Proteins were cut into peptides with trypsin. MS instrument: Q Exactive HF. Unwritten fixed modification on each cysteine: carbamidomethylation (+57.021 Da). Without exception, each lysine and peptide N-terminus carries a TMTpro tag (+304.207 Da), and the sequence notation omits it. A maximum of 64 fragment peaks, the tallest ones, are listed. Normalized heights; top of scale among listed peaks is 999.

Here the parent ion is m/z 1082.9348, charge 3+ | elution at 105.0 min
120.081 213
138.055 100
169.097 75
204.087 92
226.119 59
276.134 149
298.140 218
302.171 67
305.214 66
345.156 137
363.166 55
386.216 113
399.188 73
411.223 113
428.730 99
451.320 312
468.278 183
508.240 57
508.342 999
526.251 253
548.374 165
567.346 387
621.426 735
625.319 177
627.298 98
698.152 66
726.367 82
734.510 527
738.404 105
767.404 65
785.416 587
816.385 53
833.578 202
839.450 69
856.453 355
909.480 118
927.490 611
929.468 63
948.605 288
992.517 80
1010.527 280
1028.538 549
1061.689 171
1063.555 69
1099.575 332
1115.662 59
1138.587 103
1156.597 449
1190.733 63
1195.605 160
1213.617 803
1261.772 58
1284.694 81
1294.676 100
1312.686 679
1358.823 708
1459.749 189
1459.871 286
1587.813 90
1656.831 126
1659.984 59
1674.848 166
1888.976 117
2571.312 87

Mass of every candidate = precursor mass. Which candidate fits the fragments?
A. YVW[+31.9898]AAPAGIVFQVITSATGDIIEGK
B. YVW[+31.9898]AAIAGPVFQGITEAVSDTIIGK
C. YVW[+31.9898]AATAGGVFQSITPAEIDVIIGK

YVW[+31.9898]AATAGGVFQSITPAEIDVIIGK, option C.

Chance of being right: 90%
Ions assigned: 120.08 (imm(F)) | 169.10 (internal-PA) | 276.13 (internal-FQ) | 298.14 (internal-PAE) | 302.17 (internal-SIT) | 305.21 (whole tag) | 345.16 (internal-FQS-H2O) | 363.17 (internal-FQS) | 399.19 (internal-TPAE) | 411.22 (internal-PAEI) | 451.32 (y1) | 468.28 (b1) | 508.34 (y2) | 526.25 (internal-PAEID) | 567.35 (b2) | 621.43 (y3) | 625.32 (internal-PAEIDV) | 734.51 (y4) | 767.40 (b3-H2O) | 785.42 (b3) | 833.58 (y5) | 856.45 (b4) | 909.48 (b5-H2O) | 927.49 (b5) | 948.61 (y6) | 1010.53 (b6-H2O) | 1028.54 (b6) | 1061.69 (y7) | 1099.58 (b7) | 1138.59 (b8-H2O) | 1156.60 (b8) | 1190.73 (y8) | 1195.61 (b9-H2O) | 1213.62 (b9) | 1261.77 (y9) | 1284.69 (a10) | 1294.68 (b10-H2O) | 1312.69 (b10) | 1358.82 (y10) | 1459.75 (b11) | 1459.87 (y11) | 1587.81 (b12) | 1656.83 (b13-H2O) | 1659.98 (y13) | 1674.85 (b13) | 1888.98 (b15)